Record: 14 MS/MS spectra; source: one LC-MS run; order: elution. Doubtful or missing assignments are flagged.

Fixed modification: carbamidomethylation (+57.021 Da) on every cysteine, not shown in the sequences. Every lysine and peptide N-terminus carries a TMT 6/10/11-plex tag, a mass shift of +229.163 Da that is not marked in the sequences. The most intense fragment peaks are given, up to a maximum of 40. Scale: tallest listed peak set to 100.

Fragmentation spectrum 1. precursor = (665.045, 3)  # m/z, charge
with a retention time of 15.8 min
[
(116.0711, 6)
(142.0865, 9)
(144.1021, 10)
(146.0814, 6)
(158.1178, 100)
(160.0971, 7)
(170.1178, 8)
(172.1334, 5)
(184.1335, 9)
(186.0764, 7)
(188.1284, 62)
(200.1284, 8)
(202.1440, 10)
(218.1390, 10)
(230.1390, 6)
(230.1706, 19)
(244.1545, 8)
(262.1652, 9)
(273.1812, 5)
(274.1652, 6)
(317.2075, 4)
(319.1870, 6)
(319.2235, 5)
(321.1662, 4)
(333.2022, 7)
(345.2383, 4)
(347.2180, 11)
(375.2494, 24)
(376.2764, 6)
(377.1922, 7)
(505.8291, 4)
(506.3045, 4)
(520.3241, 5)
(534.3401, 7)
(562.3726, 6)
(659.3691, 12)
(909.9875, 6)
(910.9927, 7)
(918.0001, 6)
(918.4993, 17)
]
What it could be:
1. AREGEEEKTEK (prob. 0.60)
Fragment ions:
376.2764 → y1+
244.1545 → y2-H2O++
659.3691 → p-NH3+++
230.1706 → tag ion

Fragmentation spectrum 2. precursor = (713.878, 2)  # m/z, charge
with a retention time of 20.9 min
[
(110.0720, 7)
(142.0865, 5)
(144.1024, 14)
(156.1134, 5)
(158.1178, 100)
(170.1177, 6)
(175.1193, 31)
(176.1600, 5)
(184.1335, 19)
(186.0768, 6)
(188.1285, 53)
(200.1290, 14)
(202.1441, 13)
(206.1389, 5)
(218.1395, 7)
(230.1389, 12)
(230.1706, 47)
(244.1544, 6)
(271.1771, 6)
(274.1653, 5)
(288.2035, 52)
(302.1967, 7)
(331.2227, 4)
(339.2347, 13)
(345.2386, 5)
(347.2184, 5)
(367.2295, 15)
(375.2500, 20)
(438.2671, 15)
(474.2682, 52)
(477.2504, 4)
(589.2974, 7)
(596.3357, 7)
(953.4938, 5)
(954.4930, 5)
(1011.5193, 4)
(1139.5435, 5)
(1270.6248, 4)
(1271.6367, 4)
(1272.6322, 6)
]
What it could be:
1. HATGIEDGELR (prob. 0.99)
Order not shown by the fragments: T3-G4, I5-E6, G8-E9
Fragment ions:
175.1193 → y1+
288.2035 → y2+
474.2682 → y4+
589.2974 → y5+
367.2295 → b1+
438.2671 → b2+
596.3357 → b4+
953.4938 → b7+
477.2504 → b7++
271.1771 → y2-NH3+
339.2347 → a1+
110.0720 → imm(H)
230.1706 → tag ion
954.4930 → b7+ M+1

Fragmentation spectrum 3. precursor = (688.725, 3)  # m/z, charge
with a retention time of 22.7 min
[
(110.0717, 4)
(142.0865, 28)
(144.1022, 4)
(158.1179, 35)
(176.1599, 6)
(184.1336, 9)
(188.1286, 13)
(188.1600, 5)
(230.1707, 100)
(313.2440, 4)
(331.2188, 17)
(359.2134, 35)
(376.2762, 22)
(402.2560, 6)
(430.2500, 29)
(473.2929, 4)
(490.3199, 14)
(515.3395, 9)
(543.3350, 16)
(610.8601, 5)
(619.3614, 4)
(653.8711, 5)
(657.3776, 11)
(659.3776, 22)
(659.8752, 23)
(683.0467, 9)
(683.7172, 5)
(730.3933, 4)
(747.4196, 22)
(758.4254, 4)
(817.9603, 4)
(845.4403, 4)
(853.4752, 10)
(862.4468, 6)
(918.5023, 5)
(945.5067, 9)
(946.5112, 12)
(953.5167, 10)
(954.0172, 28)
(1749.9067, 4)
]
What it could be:
1. EAINTSKDQENK (prob. 0.99)
Order not shown by the fragments: S6-K7
Fragment ions:
376.2762 → y1+
490.3199 → y2+
619.3614 → y3+
747.4196 → y4+
862.4468 → y5+
653.8711 → y7++
817.9603 → y10++
853.4752 → y11++
359.2134 → b1+
430.2500 → b2+
543.3350 → b3+
657.3776 → b4+
758.4254 → b5+
659.3776 → b8++
473.2929 → y2-NH3+
730.3933 → y4-NH3+
331.2188 → a1+
402.2560 → a2+
515.3395 → a3+
683.0467 → p-NH3+++
230.1707 → tag ion
659.8752 → b8++ M+1

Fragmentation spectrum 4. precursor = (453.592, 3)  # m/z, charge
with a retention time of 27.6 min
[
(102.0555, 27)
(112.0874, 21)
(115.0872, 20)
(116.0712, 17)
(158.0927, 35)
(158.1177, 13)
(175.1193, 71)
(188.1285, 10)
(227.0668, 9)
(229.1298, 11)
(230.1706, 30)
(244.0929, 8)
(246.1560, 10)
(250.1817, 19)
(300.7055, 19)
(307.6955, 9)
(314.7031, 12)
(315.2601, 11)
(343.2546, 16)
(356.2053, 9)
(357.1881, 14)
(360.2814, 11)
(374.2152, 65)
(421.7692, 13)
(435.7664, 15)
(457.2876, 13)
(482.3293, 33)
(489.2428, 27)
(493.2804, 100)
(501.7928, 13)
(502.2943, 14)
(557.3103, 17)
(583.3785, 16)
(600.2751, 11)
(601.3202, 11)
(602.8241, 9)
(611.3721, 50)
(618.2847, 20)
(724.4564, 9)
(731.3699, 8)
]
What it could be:
1. LRELEDQAR (prob. 0.99)
Order not shown by the fragments: none
Fragment ions:
175.1193 → y1+
246.1560 → y2+
374.2152 → y3+
489.2428 → y4+
618.2847 → y5+
731.3699 → y6+
343.2546 → b1+
250.1817 → b2++
314.7031 → b3++
435.7664 → b5++
493.2804 → b6++
557.3103 → b7++
158.0927 → y1-NH3+
229.1298 → y2-NH3+
356.2053 → y3-H2O+
357.1881 → y3-NH3+
600.2751 → y5-H2O+
482.3293 → b2-NH3+
611.3721 → b3-NH3+
724.4564 → b4-NH3+
315.2601 → a1+
244.0929 → internal DQ
102.0555 → imm(E)
112.0874 → imm(R-NH3)
230.1706 → tag ion

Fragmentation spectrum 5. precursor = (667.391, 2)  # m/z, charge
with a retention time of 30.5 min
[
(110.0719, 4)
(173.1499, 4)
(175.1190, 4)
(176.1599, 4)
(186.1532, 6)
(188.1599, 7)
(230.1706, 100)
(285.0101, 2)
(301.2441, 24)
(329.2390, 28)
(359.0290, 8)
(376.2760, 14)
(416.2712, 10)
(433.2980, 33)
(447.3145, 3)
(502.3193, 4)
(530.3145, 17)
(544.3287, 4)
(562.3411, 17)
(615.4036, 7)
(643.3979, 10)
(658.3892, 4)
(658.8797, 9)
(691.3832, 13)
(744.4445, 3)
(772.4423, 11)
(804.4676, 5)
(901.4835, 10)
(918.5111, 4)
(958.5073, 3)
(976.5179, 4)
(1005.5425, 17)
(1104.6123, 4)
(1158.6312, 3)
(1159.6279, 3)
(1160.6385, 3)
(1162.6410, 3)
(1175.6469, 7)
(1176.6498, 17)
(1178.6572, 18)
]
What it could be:
1. VSNLEEGK (prob. 0.99)
Order not shown by the fragments: none
Fragment ions:
376.2760 → y1+
433.2980 → y2+
562.3411 → y3+
691.3832 → y4+
804.4676 → y5+
918.5111 → y6+
1005.5425 → y7+
329.2390 → b1+
416.2712 → b2+
530.3145 → b3+
643.3979 → b4+
772.4423 → b5+
901.4835 → b6+
958.5073 → b7+
544.3287 → y3-H2O+
301.2441 → a1+
502.3193 → a3+
615.4036 → a4+
744.4445 → a5+
658.3892 → p-H2O++
658.8797 → p-NH3++
230.1706 → tag ion

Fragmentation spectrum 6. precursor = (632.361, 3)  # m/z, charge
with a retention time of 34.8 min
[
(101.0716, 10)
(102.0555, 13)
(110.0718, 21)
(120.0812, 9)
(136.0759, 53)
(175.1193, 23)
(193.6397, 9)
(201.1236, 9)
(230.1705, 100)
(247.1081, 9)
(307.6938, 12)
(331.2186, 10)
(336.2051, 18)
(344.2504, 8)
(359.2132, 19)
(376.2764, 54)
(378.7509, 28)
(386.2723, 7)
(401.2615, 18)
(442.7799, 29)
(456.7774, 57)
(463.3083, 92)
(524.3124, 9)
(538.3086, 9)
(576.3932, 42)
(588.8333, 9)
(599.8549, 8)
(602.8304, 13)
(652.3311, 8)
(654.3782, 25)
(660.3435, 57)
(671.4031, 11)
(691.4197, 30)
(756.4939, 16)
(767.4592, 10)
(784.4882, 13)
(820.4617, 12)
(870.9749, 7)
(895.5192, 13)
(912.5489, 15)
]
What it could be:
1. RVEGIQYEDISK (prob. 0.99)
Order not shown by the fragments: V2-E3
Fragment ions:
376.2764 → y1+
463.3083 → y2+
576.3932 → y3+
691.4197 → y4+
820.4617 → y5+
386.2723 → b1+
193.6397 → b1++
307.6938 → b3++
671.4031 → b4+
336.2051 → b4++
784.4882 → b5+
912.5489 → b6+
456.7774 → b6++
538.3086 → b7++
602.8304 → b8++
660.3435 → b9++
654.3782 → b4-NH3+
767.4592 → b5-NH3+
895.5192 → b6-NH3+
756.4939 → a5+
201.1236 → internal IS
101.0716 → imm(Q)
102.0555 → imm(E)
136.0759 → imm(Y)
230.1705 → tag ion

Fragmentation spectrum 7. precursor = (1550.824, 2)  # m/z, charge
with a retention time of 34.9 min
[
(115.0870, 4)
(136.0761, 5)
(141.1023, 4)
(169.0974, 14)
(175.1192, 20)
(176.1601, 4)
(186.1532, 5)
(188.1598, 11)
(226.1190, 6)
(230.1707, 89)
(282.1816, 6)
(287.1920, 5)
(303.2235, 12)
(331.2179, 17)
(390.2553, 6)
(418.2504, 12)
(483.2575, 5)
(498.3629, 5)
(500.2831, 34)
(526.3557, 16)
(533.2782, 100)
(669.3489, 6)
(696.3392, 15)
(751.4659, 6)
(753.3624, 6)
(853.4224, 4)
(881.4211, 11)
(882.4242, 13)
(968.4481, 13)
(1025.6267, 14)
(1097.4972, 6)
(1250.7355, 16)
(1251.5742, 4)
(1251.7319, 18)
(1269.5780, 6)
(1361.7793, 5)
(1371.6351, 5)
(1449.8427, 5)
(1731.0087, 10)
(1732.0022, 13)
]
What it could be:
1. TSDYGQSETATPALAQPQPAKPVER (prob. 0.99)
Order not shown by the fragments: T9-A10, P12-L14, A15-Q16, P17-Q18, P19-K21, P22-E24
Fragment ions:
175.1192 → y1+
500.2831 → y4+
1025.6267 → y7+
1250.7355 → y9+
1449.8427 → y11+
1731.0087 → y14+
331.2179 → b1+
418.2504 → b2+
533.2782 → b3+
696.3392 → b4+
753.3624 → b5+
881.4211 → b6+
968.4481 → b7+
1097.4972 → b8+
1269.5780 → b10+
483.2575 → y4-NH3+
1361.7793 → y10-NH3+
1251.5742 → b10-H2O+
303.2235 → a1+
390.2553 → a2+
853.4224 → a6+
141.1023 → internal PA-CO
169.0974 → internal PA
226.1190 → internal QP
282.1816 → internal PAL
526.3557 → internal PAK
751.4659 → internal PQPAK
136.0761 → imm(Y)
230.1707 → tag ion
1251.7319 → y9+ M+1
1732.0022 → y14+ M+1

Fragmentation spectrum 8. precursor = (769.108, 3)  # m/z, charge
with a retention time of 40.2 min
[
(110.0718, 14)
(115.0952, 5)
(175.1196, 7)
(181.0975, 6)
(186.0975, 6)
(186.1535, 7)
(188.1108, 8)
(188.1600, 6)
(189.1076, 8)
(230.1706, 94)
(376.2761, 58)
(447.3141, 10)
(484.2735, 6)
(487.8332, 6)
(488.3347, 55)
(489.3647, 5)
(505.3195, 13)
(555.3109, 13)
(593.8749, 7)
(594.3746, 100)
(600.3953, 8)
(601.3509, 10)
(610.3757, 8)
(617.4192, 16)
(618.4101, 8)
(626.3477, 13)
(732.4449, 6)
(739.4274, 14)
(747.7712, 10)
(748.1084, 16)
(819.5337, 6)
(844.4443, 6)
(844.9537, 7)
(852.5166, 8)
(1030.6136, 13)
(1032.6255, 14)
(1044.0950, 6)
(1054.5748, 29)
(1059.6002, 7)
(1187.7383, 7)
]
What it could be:
1. GGM(ox)GAALLSDPDKIEK (prob. 0.90)
Order not shown by the fragments: G1-D10, P11-D12, K13-I14
Fragment ions:
376.2761 → y1+
505.3195 → y2+
488.3347 → y4++
1187.7383 → y6+
594.3746 → y6++
600.3953 → y3-H2O+
484.2735 → b4-CH4SO+
555.3109 → b5-CH4SO+
626.3477 → b6-CH4SO+
739.4274 → b7-CH4SO+
852.5166 → b8-CH4SO+
1054.5748 → b10-CH4SO+
747.7712 → p-CH4SO+++
230.1706 → tag ion
748.1084 → p-CH4SO+++ M+1

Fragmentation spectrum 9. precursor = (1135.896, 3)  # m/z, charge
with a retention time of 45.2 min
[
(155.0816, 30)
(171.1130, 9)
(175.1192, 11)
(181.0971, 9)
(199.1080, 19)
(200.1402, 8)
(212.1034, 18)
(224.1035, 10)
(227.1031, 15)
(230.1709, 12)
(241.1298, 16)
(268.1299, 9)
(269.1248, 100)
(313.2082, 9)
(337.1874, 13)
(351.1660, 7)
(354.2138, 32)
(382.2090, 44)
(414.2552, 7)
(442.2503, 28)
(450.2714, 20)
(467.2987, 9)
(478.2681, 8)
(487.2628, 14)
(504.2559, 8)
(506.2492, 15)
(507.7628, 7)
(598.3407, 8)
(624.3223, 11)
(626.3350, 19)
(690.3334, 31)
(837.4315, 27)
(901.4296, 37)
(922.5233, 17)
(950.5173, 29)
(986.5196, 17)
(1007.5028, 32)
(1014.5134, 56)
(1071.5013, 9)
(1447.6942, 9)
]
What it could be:
1. M(ox)EPSPNIPGNILPTSTPEVDGPTQHSM(ox)AAR (prob. 0.60)
Fragment ions:
175.1192 → y1+
1071.5013 → y10+
506.2492 → b2+
690.3334 → b4+
901.4296 → b6+
1014.5134 → b7+
224.1035 → y4-NH3++
487.2628 → y5-CH4SO+
624.3223 → y6-CH4SO+
1007.5028 → y10-CH4SO+
1447.6942 → y14-CH4SO+
442.2503 → b2-CH4SO+
626.3350 → b4-CH4SO+
837.4315 → b6-CH4SO+
950.5173 → b7-CH4SO+
986.5196 → a7+
269.1248 → internal PGN
382.2090 → internal NIPG
230.1709 → tag ion

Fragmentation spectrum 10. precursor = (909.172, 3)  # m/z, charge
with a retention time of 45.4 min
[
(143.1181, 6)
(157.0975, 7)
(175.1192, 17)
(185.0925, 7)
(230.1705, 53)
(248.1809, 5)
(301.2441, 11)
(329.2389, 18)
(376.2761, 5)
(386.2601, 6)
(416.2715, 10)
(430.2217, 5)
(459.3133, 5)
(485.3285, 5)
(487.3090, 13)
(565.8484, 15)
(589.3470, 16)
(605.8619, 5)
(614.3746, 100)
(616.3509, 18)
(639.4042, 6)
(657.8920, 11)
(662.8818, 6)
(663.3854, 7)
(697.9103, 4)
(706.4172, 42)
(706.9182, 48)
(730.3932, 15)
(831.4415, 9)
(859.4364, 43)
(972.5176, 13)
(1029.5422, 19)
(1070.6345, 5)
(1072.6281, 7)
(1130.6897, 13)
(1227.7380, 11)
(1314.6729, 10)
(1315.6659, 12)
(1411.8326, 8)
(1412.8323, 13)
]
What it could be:
1. VSAENEIGIGDPSPPSKPVFAR (prob. 0.99)
Order not shown by the fragments: I9-D11, P15-K17, P18-A21
Fragment ions:
175.1192 → y1+
589.3470 → y5+
1130.6897 → y8+
565.8484 → y8++
1227.7380 → y9+
614.3746 → y9++
657.8920 → y10++
1411.8326 → y11+
706.4172 → y11++
329.2389 → b1+
416.2715 → b2+
487.3090 → b3+
616.3509 → b4+
730.3932 → b5+
859.4364 → b6+
972.5176 → b7+
1029.5422 → b8+
1314.6729 → b11+
605.8619 → y9-NH3++
697.9103 → y11-NH3++
301.2441 → a1+
459.3133 → a3+
831.4415 → a6+
157.0975 → internal PS-CO
185.0925 → internal PS
639.4042 → internal PPSK
230.1705 → tag ion
706.9182 → y11++ M+1
1315.6659 → b11+ M+1
1412.8323 → y11+ M+1

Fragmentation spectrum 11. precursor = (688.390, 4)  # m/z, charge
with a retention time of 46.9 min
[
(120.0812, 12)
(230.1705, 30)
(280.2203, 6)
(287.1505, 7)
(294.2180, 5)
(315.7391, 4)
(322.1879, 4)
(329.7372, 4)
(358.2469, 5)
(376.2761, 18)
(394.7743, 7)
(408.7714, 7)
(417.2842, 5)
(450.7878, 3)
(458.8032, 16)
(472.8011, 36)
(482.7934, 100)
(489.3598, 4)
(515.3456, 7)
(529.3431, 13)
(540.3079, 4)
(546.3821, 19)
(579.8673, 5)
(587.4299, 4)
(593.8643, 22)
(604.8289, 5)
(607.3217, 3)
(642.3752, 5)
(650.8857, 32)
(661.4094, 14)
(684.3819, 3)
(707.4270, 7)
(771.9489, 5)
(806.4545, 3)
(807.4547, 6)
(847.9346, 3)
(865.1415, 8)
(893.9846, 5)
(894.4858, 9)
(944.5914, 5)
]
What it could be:
1. KAGTQIENIEEDFRDGLK (prob. 0.99)
Order not shown by the fragments: F13-R14
Fragment ions:
376.2761 → y1+
489.3598 → y2+
546.3821 → y3+
661.4094 → y4+
482.7934 → y6++
540.3079 → y7++
604.8289 → y8++
587.4299 → b1+
294.2180 → b1++
329.7372 → b2++
358.2469 → b3++
408.7714 → b4++
944.5914 → b5+
472.8011 → b5++
529.3431 → b6++
593.8643 → b7++
650.8857 → b8++
707.4270 → b9++
771.9489 → b10++
893.9846 → b12++
642.3752 → b8-NH3++
120.0812 → imm(F)
230.1705 → tag ion
894.4858 → b12++ M+1

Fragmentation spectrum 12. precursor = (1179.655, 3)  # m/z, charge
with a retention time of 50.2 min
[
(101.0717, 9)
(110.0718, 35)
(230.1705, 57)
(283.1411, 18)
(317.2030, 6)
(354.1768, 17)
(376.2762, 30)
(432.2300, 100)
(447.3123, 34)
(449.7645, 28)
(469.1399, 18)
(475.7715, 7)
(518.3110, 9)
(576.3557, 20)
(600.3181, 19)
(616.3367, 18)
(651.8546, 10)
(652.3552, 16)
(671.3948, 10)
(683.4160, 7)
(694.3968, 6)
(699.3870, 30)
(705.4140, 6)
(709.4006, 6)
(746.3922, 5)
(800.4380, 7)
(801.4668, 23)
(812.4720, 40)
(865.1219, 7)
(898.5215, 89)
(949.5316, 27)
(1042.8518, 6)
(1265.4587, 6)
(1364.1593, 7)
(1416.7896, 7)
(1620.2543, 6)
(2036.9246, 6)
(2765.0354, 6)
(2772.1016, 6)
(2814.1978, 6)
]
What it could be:
1. SDPAVLHPGQALPPTTLSLQESGLPPQEAK (prob. 0.90)
Order not shown by the fragments: P3-A4, P8-Q10, L12-L24, P26-Q27
Fragment ions:
376.2762 → y1+
447.3123 → y2+
576.3557 → y3+
801.4668 → y5+
898.5215 → y6+
449.7645 → y6++
317.2030 → b1+
432.2300 → b2+
600.3181 → b4+
699.3870 → b5+
812.4720 → b6+
949.5316 → b7+
616.3367 → b10++
651.8546 → b11++
671.3948 → a5+
283.1411 → internal PGQ
354.1768 → internal PGQA
518.3110 → internal PAVLH
101.0717 → imm(Q)
110.0718 → imm(H)
230.1705 → tag ion
652.3552 → b11++ M+1

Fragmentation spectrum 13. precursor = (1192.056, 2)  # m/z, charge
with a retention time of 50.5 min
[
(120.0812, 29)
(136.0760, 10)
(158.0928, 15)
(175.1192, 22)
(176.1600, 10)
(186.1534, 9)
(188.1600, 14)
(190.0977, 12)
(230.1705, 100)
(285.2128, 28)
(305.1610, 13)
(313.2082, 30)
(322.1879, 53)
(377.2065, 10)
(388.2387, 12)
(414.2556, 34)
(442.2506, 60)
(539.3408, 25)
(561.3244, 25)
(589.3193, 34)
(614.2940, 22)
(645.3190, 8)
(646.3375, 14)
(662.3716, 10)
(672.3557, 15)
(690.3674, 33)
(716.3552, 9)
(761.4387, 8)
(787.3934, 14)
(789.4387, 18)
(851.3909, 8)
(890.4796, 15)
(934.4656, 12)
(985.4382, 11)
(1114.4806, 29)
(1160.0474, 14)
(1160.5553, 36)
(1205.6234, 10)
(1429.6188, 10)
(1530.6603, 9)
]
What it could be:
1. M(ox)EFTVTSLDENQEYEFR (prob. 0.99)
Order not shown by the fragments: E2-V5, S7-D9, N11-E13, Y14-E15
Fragment ions:
175.1192 → y1+
322.1879 → y2+
614.2940 → y4+
985.4382 → y7+
1114.4806 → y8+
1429.6188 → y11+
1530.6603 → y12+
377.2065 → b1+
158.0928 → y1-NH3+
305.1610 → y2-NH3+
442.2506 → b2-CH4SO+
589.3193 → b3-CH4SO+
690.3674 → b4-CH4SO+
789.4387 → b5-CH4SO+
890.4796 → b6-CH4SO+
1205.6234 → b9-CH4SO+
1160.0474 → p-CH4SO++
120.0812 → imm(F)
136.0760 → imm(Y)
230.1705 → tag ion
1160.5553 → p-CH4SO++ M+1

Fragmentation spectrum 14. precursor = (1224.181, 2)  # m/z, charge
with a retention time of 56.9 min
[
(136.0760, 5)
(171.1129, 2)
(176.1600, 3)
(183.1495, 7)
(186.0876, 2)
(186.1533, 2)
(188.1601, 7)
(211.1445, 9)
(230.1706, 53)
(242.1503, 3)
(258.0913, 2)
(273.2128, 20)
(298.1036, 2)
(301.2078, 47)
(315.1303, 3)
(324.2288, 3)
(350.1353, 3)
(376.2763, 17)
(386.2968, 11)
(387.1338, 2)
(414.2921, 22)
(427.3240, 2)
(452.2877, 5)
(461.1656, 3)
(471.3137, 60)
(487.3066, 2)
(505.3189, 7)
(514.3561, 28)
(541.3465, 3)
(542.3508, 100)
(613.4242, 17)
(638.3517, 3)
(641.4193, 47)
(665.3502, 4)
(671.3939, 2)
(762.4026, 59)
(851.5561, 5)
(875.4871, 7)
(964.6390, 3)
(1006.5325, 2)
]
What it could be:
1. AIGAVPLIQGEYMIPCEK (prob. 0.99)
Order not shown by the fragments: P6-L7, Q9-Y12
Fragment ions:
376.2763 → y1+
505.3189 → y2+
665.3502 → y3+
762.4026 → y4+
875.4871 → y5+
1006.5325 → y6+
301.2078 → b1+
414.2921 → b2+
471.3137 → b3+
542.3508 → b4+
641.4193 → b5+
851.5561 → b7+
964.6390 → b8+
487.3066 → y2-H2O+
273.2128 → a1+
386.2968 → a2+
514.3561 → a4+
613.4242 → a5+
171.1129 → internal IG
183.1495 → internal PL-CO
186.0876 → internal QG
211.1445 → internal PL
242.1503 → internal IQ
258.0913 → internal PC
315.1303 → internal QGE
324.2288 → internal PLI
350.1353 → internal GEY
387.1338 → internal PCE
452.2877 → internal PLIQ
638.3517 → internal PLIQGE
136.0760 → imm(Y)
230.1706 → tag ion

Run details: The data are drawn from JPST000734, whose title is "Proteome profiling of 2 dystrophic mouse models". The sample was prepared from Mus musculus. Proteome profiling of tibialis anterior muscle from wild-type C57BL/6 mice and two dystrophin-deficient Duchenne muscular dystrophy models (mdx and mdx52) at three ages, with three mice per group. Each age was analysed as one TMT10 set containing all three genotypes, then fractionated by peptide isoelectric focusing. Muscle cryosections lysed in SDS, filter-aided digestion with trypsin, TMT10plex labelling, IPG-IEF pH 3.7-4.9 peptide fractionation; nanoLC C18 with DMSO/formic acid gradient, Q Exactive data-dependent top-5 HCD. Sample conditions: strain: C57BL/6 background; material: tibialis anterior muscle; health: mixed: healthy and Duchenne muscular dystrophy models; time: 80 weeks of age; multiplexed genotypes: wild type, mdx, mdx52 (3 mice each); fraction: IEF fraction 60. Proteins were subjected to digestion with trypsin. Fragmentation by HCD; spectra measured on Q Exactive.